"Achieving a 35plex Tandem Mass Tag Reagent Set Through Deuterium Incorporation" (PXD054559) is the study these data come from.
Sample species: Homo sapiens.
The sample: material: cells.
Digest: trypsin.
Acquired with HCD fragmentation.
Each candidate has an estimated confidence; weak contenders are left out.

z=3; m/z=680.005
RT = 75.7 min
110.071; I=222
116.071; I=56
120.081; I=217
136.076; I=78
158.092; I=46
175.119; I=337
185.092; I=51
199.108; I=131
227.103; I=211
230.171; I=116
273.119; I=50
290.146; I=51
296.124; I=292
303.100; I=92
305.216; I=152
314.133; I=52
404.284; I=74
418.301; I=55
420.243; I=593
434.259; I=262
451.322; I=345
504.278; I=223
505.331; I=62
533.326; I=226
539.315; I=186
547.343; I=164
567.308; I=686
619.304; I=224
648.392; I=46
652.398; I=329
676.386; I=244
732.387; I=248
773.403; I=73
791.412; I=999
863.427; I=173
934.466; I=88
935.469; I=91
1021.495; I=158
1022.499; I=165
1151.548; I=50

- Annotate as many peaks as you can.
  175.119 = y1, 290.146 = y2, 504.278 = y4, 619.304 = y5, 732.387 = y6, 863.427 = y7, 934.466 = y8, 1021.495 = y9, 434.259 = b1, 547.343 = b2, 676.386 = b3, 791.412 = b4, 158.092 = y1-NH3, 273.119 = y2-NH3, 773.403 = b4-H2O, 648.392 = a3, 199.108 = PE-CO internal, 227.103 = PE internal, 296.124 = PES-H2O internal, 314.133 = PES internal, 305.216 = whole tag, 935.469 = y8+i, 1022.499 = y9+i

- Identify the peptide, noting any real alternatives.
  [+304.2071]-ELEDPESAMLDTLDR
Confidence in the match: almost certain, 99%

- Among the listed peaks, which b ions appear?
  b1, b2, b3 and b4.

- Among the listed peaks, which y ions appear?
  y1, y2, y4, y5, y6, y7, y8 and y9.